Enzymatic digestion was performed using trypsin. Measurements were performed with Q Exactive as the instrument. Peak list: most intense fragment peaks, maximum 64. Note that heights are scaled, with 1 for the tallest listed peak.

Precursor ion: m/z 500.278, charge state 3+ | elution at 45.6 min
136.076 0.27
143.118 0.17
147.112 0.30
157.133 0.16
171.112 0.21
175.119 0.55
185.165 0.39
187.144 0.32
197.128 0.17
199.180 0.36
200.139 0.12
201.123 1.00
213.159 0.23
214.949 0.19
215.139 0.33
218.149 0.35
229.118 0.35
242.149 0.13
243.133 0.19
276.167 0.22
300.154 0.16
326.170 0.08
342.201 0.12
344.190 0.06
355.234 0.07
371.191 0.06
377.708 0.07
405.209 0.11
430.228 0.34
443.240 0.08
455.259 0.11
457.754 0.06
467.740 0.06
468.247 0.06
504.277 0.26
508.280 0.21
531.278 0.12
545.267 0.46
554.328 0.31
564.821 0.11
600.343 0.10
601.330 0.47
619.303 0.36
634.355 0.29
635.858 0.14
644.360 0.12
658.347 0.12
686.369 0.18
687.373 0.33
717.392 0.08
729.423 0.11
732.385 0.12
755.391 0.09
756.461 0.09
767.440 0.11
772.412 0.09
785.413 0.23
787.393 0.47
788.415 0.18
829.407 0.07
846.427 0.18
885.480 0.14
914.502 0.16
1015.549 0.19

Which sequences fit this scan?
DLAAITGQKPQ[+0.9840]VTR - 95%

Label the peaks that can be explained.
y_1 175.119
y_2 276.167
y_4 504.277
y_5 601.330
y_6 729.423
y_8 914.502
y_8++ 457.754
y_9 1015.549
y_9++ 508.280
y_10++ 564.821
y_11++ 600.343
y_12++ 635.858
b_2 229.118
b_3 300.154
b_4 371.191
a_2 201.123
internal PQ[+0.9840]V 326.170

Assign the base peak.
m/z 201.123 is due to a_2, that is, the first 2 residues (DL), charge 1+, minus CO.

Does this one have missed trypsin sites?
Zero.